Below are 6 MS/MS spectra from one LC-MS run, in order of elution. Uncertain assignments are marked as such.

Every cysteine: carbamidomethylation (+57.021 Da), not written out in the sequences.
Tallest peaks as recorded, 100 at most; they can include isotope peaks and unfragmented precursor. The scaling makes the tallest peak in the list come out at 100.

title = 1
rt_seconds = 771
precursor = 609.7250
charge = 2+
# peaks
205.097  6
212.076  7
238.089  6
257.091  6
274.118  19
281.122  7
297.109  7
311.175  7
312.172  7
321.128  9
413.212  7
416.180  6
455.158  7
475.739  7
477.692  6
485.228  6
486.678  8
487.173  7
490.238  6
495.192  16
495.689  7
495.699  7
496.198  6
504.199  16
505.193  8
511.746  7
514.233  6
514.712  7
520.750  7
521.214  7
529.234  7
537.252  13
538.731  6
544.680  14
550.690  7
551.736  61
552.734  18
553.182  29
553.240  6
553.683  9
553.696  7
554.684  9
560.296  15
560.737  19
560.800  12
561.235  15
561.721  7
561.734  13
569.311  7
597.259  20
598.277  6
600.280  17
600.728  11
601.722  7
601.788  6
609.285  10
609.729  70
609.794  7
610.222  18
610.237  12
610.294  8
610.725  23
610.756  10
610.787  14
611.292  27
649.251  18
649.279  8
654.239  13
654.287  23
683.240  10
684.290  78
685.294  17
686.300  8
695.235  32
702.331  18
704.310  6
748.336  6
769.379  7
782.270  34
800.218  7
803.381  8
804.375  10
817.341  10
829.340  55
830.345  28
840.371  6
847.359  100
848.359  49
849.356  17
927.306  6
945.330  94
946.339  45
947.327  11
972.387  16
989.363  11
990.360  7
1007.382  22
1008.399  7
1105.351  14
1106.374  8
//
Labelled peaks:
- y3, 413.212
- y5, 695.235
- y6, 782.270
- y7, 945.330
- y8, 1105.351
- y8²⁺, 553.182
- b2, 274.118
- y5-H3PO4, 597.259
- y6-H3PO4, 684.290
- y7-H3PO4, 847.359
- y8-H3PO4, 1007.382
- y8-H3PO4²⁺, 504.199
- prec-H3PO4²⁺, 560.737
- prec²⁺, 609.729
- y8²⁺+i, 553.683
- prec-H3PO4²⁺+i, 561.235
- prec-H3PO4²⁺+2i, 561.734
- y6-H3PO4+i, 685.294
- y6-H3PO4+2i, 686.300
- y7-H3PO4+i, 848.359
- y7-H3PO4+2i, 849.356
- y7+i, 946.339
Peptide matches:
#1 LCYSS[Phospho]DHEK [0.99]

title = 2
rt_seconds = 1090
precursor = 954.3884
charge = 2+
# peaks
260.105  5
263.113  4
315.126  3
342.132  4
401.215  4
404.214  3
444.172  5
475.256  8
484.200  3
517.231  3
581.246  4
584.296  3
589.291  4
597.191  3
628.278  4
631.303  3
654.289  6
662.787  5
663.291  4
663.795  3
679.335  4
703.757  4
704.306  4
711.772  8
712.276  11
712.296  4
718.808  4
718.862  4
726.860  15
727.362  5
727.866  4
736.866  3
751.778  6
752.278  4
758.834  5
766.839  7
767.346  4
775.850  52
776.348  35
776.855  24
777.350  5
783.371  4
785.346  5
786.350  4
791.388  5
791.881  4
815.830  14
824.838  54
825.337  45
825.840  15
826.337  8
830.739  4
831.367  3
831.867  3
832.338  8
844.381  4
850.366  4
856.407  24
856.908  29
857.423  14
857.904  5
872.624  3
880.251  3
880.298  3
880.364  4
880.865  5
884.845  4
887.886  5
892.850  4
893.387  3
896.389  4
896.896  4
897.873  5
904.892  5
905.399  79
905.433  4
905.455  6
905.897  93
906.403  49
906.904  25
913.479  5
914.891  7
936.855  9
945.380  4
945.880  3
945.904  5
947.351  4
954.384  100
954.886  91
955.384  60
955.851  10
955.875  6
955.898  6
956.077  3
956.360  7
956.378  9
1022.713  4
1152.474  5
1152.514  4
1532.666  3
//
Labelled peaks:
- y4, 404.214
- y5, 475.256
- y6, 589.291
- y13²⁺, 712.276
- y15²⁺, 824.838
- b2, 260.105
- b10, 1152.474
- y11-NH3, 1152.514
- y13-NH3²⁺, 703.757
- y15-H3PO4²⁺, 775.850
- y15-H2O²⁺, 815.830
- y16-NH3²⁺, 880.364
- b16-H3PO4²⁺, 832.338
- prec-H3PO4²⁺, 905.399
- prec-H2O²⁺, 945.380
- prec²⁺, 954.384
- y15-H3PO4²⁺+i, 776.348
- y15-H3PO4²⁺+2i, 776.855
- y15-H3PO4²⁺+3i, 777.350
- y15²⁺+i, 825.337
- y15²⁺+2i, 825.840
- y15²⁺+3i, 826.337
- y16-NH3²⁺+i, 880.865
- prec-H3PO4²⁺+i, 905.897
- prec-H3PO4²⁺+2i, 906.403
- prec-H3PO4²⁺+3i, 906.904
- prec-H2O²⁺+i, 945.880
- prec²⁺+i, 954.886
- prec²⁺+2i, 955.384
Peptide matches:
#1 MQPQS[Phospho]SGSLRS[Phospho]NAGAEK [0.35]
#2 MQPQSS[Phospho]GSLRS[Phospho]NAGAEK [0.30]
#3 MQPQSSGS[Phospho]LRS[Phospho]NAGAEK [0.25]
Same sequence; the site is what is uncertain.

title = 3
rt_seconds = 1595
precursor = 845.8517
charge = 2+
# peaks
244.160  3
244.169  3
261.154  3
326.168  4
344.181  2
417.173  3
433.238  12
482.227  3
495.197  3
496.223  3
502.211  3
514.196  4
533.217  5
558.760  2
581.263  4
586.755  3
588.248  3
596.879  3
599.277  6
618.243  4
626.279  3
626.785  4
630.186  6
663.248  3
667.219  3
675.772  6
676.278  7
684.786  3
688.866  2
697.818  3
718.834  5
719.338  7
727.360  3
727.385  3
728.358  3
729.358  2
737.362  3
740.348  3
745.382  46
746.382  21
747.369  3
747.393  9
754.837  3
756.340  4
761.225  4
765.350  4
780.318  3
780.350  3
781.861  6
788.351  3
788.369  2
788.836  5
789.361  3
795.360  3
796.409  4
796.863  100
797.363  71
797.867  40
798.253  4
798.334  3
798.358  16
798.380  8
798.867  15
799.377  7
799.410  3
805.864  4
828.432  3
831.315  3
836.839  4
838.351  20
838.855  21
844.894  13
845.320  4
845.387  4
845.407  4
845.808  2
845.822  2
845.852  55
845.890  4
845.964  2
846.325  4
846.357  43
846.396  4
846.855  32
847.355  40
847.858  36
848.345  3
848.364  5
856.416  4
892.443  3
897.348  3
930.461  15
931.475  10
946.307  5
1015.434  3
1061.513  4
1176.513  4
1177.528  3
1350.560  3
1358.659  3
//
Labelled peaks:
- y4, 433.238
- y7, 745.382
- y9, 930.461
- y10, 1061.513
- y11, 1176.513
- b5, 630.186
- b6, 761.225
- b8, 946.307
- y7-H2O, 727.385
- y7-NH3, 728.358
- y8-NH3, 856.416
- y13-H2O, 1358.659
- b4-H3PO4, 417.173
- b6-H3PO4, 663.248
- prec-H3PO4²⁺, 796.863
- prec-H2O²⁺, 836.839
- int. PSQANT, 599.277
- y7-NH3+i, 729.358
- y7+i, 746.382
- prec-H3PO4²⁺+i, 797.363
- prec-H3PO4²⁺+2i, 797.867
Peptide matches:
#1 S[Phospho]M[Oxidation]SLDMGQPSQANTK [0.70]
#2 SM[Oxidation]S[Phospho]LDMGQPSQANTK [0.20]
Same sequence; the site is what is uncertain.

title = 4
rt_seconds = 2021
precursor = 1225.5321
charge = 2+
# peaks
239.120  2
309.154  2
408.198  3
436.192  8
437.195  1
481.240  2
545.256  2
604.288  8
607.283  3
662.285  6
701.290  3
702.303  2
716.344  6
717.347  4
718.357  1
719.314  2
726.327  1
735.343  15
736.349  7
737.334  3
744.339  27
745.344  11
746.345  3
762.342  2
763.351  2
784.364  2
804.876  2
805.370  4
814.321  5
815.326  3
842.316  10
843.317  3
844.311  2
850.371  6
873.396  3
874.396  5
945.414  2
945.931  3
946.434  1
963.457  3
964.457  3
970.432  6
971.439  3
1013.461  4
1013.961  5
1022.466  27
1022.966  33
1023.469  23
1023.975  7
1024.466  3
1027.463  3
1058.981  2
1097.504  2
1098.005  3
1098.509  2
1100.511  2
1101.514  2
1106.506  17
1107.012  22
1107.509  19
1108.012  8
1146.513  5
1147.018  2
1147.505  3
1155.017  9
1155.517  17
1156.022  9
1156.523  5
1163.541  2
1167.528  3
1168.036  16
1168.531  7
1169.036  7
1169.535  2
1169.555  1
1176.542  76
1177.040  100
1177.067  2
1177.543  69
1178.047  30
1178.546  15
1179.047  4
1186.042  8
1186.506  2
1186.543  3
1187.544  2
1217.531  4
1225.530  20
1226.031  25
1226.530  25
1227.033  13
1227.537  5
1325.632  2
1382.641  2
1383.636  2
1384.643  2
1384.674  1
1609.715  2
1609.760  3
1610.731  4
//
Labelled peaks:
- y6, 735.343
- y7, 850.371
- y8, 963.457
- y9, 1100.511
- y12, 1325.632
- y13, 1382.641
- y15²⁺, 804.876
- y16²⁺, 873.396
- y20²⁺, 1022.466
- y22²⁺, 1106.506
- b9, 842.316
- y20-H2O²⁺, 1013.461
- y22-H2O²⁺, 1097.504
- y22-NH3²⁺, 1098.005
- b4-H3PO4, 309.154
- b8-H3PO4, 607.283
- b9-H3PO4, 744.339
- b11-H3PO4, 970.432
- b12-H3PO4, 1027.463
- a9, 814.321
- prec-H3PO4²⁺, 1176.542
- prec²⁺, 1225.530
- int. PGSGH, 436.192
- int. PGSGH+i, 437.195
- y6+i, 736.349
- b9-H3PO4+i, 745.344
- b9-H3PO4+2i, 746.345
- a9+i, 815.326
- b9+i, 843.317
- y8+i, 964.457
- b11-H3PO4+i, 971.439
- y20-H2O²⁺+i, 1013.961
- y20²⁺+i, 1022.966
- y20²⁺+2i, 1023.469
- y20²⁺+3i, 1023.975
- y22-NH3²⁺+i, 1098.509
- y9+i, 1101.514
- y22²⁺+i, 1107.012
- y22²⁺+2i, 1107.509
- y22²⁺+3i, 1108.012
- prec-H3PO4²⁺+i, 1177.040
- prec-H3PO4²⁺+2i, 1177.543
- prec-H3PO4²⁺+3i, 1178.047
- prec²⁺+i, 1226.031
- prec²⁺+2i, 1226.530
- prec²⁺+3i, 1227.033
- y13+i, 1383.636
- y13+2i, 1384.643
Peptide matches:
#1 AS[Phospho]PAPGSGHPEGPGAHLDMNSLDR [0.95]

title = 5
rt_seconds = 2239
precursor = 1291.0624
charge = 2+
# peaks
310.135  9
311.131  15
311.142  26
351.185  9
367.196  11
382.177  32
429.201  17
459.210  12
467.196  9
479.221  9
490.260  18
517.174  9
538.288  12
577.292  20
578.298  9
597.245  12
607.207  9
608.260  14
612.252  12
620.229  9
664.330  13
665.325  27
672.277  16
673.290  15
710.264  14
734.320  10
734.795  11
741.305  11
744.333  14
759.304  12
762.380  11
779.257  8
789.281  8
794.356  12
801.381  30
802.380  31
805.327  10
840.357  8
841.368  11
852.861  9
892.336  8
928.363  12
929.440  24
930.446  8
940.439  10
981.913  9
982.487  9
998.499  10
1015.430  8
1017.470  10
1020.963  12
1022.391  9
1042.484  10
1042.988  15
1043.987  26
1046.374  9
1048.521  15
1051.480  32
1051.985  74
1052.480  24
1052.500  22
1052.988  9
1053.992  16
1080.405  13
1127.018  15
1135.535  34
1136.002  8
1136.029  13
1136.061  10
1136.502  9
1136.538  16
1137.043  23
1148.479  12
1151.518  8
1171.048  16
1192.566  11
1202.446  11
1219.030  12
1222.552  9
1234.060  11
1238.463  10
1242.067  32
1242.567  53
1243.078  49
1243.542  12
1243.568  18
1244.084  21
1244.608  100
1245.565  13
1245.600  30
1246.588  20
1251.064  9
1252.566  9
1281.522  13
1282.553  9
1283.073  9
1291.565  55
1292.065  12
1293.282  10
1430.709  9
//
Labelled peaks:
- y4, 490.260
- y5, 577.292
- y6, 664.330
- y7, 801.381
- y8, 929.440
- y11, 1244.608
- y13, 1430.709
- y19²⁺, 1051.480
- y21²⁺, 1135.535
- y22²⁺, 1219.030
- b10, 1022.391
- b12, 1238.463
- y9-H2O, 982.487
- y19-H2O²⁺, 1042.484
- y19-NH3²⁺, 1042.988
- y21-NH3²⁺, 1127.018
- b4-H3PO4, 311.131
- b5-H3PO4, 382.177
- b6-H3PO4, 479.221
- b7-H3PO4, 608.260
- b8-H2O, 789.281
- b21-H3PO4²⁺, 1053.992
- prec-H3PO4²⁺, 1242.067
- prec-NH3²⁺, 1282.553
- int. PETTNE, 672.277
- y5+i, 578.298
- y7+i, 802.380
- y8+i, 930.446
- y19²⁺+i, 1051.985
- y19²⁺+2i, 1052.480
- y19²⁺+3i, 1052.988
- y21²⁺+i, 1136.029
- y21²⁺+2i, 1136.538
- y21²⁺+3i, 1137.043
- prec-H3PO4²⁺+i, 1242.567
- prec-H3PO4²⁺+2i, 1243.078
- y11+i, 1245.600
Peptide matches:
#1 SGS[Phospho]PAPETTNESVPFAQHSSLDSR [0.70]
#2 S[Phospho]GSPAPETTNESVPFAQHSSLDSR [0.30]
Same sequence; the site is what is uncertain.

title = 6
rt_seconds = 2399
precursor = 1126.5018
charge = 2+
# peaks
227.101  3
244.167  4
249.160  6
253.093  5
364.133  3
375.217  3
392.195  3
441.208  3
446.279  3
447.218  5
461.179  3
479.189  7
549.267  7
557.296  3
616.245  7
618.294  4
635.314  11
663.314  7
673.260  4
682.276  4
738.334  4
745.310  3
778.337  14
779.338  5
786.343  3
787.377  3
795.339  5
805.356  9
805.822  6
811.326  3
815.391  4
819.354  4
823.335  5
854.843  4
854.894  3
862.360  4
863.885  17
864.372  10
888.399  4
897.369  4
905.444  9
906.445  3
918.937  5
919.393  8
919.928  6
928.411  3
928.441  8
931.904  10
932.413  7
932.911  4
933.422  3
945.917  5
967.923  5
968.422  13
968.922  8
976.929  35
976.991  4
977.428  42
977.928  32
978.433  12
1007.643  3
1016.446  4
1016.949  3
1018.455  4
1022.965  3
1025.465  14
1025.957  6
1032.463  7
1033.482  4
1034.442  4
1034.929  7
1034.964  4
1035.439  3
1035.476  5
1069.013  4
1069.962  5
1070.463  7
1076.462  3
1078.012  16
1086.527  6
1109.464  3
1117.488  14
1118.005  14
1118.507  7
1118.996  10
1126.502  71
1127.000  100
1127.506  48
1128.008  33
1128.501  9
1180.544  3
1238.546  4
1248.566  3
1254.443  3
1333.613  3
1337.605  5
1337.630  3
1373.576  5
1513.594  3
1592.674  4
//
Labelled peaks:
- y4, 446.279
- y7, 919.393
- y8, 1032.463
- y11, 1337.605
- y13²⁺, 795.339
- y14²⁺, 863.885
- y15²⁺, 928.411
- y16²⁺, 976.929
- y17²⁺, 1034.442
- y18²⁺, 1069.962
- b6, 663.314
- b7, 778.337
- b9, 1016.446
- b12, 1333.613
- y13-H2O²⁺, 786.343
- y16-H2O²⁺, 967.923
- y16-NH3²⁺, 968.422
- b8-H2O, 897.369
- a6, 635.314
- prec-H2O²⁺, 1117.488
- prec-NH3²⁺, 1118.005
- prec²⁺, 1126.502
- int. DPEH, 479.189
- int. PEHDH, 616.245
- b7+i, 779.338
- y16-NH3²⁺+i, 968.922
- y16²⁺+i, 977.428
- y16²⁺+2i, 977.928
- y16²⁺+3i, 978.433
- y18²⁺+i, 1070.463
- prec-NH3²⁺+i, 1118.507
- prec²⁺+i, 1127.000
- prec²⁺+2i, 1127.506
- prec²⁺+3i, 1128.008
Peptide matches:
#1 IADPEHDHTGFLTEY[Phospho]VATR [0.99]

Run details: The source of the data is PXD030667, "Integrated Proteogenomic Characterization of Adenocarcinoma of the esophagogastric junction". The sample under study is from Homo sapiens. Proteins were proteolysed with trypsin. Recorded on autoflex.